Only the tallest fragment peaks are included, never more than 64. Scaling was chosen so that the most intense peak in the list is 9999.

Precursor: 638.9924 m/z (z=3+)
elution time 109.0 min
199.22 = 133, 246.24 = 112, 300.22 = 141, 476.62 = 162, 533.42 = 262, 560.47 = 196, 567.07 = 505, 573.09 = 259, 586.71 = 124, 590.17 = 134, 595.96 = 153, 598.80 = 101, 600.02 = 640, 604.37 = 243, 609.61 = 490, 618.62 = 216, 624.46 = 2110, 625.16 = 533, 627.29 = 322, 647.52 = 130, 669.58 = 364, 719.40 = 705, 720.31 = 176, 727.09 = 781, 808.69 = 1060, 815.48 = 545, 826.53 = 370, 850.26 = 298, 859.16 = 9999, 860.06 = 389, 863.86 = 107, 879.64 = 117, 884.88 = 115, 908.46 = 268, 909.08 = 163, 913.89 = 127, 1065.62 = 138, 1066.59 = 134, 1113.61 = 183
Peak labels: y6 604.37; y7 +D 719.40; y12(2+) 669.58; y13(2+) +D 727.09; y14(2+) +Y 808.69; y15(2+) +T 859.16; y15(3+) 573.09; y16(2+) +V 908.46; b9 1065.62; b15-H2O(2+) 826.53; y7+i 720.31
Peptide: VVTYDFARLMDGATEVK
Conf.: almost certain
Other possibilities: none
PTMs: none
Formula: C85H135N21O27S
Calculated monoisotopic mass: 1913.9557 Da
Precursor error: -0.2 ppm
Intensity explained: 62%
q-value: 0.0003
Protein: Isocitrate dehydrogenase [NADP] (icd, P39126)
Residues whose order the peaks leave open: F6-L9, G12-K17

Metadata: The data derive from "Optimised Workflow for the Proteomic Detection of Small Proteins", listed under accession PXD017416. The sample was taken from Bacillus subtilis subsp. subtilis str. 168. Recorded for this sample: strain: 168 trp+; material: cells; extract: Lys-C digest; method: LTQ Orbitrap Elite, CID. Fragmented by CID. MS2 resolution: low (0.5 m/z tolerance).